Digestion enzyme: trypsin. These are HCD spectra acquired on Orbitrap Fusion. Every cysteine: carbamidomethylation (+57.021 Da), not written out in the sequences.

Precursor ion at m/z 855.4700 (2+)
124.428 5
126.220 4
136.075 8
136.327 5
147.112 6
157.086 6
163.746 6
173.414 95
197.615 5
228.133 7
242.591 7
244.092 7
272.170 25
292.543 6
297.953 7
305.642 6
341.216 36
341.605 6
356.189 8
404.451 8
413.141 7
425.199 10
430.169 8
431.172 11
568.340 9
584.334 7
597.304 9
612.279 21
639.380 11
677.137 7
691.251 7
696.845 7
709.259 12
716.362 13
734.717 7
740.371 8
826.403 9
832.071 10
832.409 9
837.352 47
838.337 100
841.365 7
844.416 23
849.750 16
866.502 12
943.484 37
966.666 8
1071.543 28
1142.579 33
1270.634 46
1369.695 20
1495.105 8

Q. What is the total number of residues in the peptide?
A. Length: 15 residues.

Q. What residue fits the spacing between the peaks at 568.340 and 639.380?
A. Observed difference: 71.040. Matching residue: alanine (A). Residue mass: 71.037.

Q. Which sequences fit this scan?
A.
  VLQVQAQVQSQTQPR [high]

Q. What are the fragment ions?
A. y(2) at 272.17, y(6) at 716.36, y(7) at 844.42, y(8) at 943.48, y(9) at 1071.54, y(10) at 1142.58, y(11) at 1270.63, y(12) at 1369.70, b(3) at 341.22, b(5) at 568.34, b(6) at 639.38, b(8) at 866.50, y(7)-H2O at 826.40, y(13)-H2O^2 at 740.37, int(QVQ) at 356.19

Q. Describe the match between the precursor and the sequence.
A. Since the calculated m/z is 855.4683, the error works out to +2.0 ppm.